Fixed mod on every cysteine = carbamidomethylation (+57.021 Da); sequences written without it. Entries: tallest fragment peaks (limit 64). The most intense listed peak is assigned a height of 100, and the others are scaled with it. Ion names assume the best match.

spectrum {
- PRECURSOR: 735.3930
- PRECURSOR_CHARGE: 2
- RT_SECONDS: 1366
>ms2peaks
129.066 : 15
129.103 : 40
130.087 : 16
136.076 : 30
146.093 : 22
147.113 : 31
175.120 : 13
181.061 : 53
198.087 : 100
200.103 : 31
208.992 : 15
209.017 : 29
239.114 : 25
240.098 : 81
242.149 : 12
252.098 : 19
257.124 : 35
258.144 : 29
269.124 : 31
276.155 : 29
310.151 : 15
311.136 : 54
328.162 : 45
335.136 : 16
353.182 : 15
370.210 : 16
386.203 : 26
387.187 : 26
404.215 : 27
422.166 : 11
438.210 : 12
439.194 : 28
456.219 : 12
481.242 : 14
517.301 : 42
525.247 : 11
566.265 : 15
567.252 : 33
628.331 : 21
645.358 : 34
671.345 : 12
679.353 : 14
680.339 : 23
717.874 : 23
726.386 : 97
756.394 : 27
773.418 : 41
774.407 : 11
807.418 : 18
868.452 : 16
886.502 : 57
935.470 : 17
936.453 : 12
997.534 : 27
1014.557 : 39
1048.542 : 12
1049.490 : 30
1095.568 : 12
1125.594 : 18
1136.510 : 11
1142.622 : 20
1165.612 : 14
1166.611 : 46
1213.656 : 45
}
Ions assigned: 147.113: y1; 276.155: y2; 404.215: y3; 517.301: y4; 645.358: y5; 773.418: y6; 886.502: y7; 1014.557: y8; 1142.622: y9; 1213.656: y10; 257.124: b2; 328.162: b3; 456.219: b4; 129.103: y1-H2O; 130.087: y1-NH3; 258.144: y2-H2O; 386.203: y3-H2O; 387.187: y3-NH3; 628.331: y5-NH3; 756.394: y6-NH3; 997.534: y8-NH3; 1125.594: y9-NH3; 239.114: b2-H2O; 240.098: b2-NH3; 310.151: b3-H2O; 311.136: b3-NH3; 438.210: b4-H2O; 439.194: b4-NH3; 566.265: b5-H2O; 567.252: b5-NH3; 679.353: b6-H2O; 680.339: b6-NH3; 807.418: b7-H2O; 935.470: b8-H2O; 936.453: b8-NH3; 1048.542: b9-H2O; 726.386: p-H2O^2; 200.103: QA internal; 242.149: QL internal; 370.210: QQL internal
Putative IDs:
1. QQAQQLQQLQEK (99%)
Modified residues: none | Molecular formula: C61H104N20O22 | Calculated monoisotopic mass: 1468.7634 Da | Error: +5.5 ppm | Intensity explained: 68% | Bonds covered: 10 of 11 | Order not fixed by the main ion series: none

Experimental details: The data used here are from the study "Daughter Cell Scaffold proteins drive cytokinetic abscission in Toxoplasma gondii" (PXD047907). The sample was obtained from Toxoplasma gondii GT1. Sample details: material: tachyzoites. The proteins were cleaved with trypsin. The measurements were made on Q Exactive.